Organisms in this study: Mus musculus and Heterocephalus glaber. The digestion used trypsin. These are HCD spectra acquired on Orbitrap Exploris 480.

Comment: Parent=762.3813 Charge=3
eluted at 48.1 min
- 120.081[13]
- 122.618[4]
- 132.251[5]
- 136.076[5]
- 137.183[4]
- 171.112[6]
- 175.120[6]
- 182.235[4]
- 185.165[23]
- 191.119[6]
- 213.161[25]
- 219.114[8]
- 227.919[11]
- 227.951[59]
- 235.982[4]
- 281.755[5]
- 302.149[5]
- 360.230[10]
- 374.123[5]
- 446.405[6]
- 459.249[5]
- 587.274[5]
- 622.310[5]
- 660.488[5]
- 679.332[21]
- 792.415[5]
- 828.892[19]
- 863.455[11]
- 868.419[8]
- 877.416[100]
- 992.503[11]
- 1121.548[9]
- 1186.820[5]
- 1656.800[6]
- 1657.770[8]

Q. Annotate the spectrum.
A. y1 = 175.120, y3 = 459.249, y4 = 622.310, y5 = 679.332, y6 = 792.415, y7 = 863.455, y8 = 992.503, y9 = 1121.548, y14^2+ = 828.892, y15^2+ = 877.416, b2 = 213.161, b3 = 360.230, y15-H2O^2+ = 868.419, a2 = 185.165, internal LG = 171.112, internal FA-CO = 191.119, internal FA = 219.114, imm. F = 120.081, imm. Y = 136.076

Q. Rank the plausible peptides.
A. VLFATPPSSTYEEALGYFHR, confident

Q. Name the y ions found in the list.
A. y1, y3, y4, y5, y6, y7, y8, y9, y14 and y15.

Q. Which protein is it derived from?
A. Regulator of microtubule dynamics protein 1 (Rmdn1, A0AAX6P2C1, Heterocephalus glaber), residues 230 to 249.

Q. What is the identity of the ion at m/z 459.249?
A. You are looking at y3 at m/z 459.249, which corresponds to the last 3 residues (FHR), charge 1+.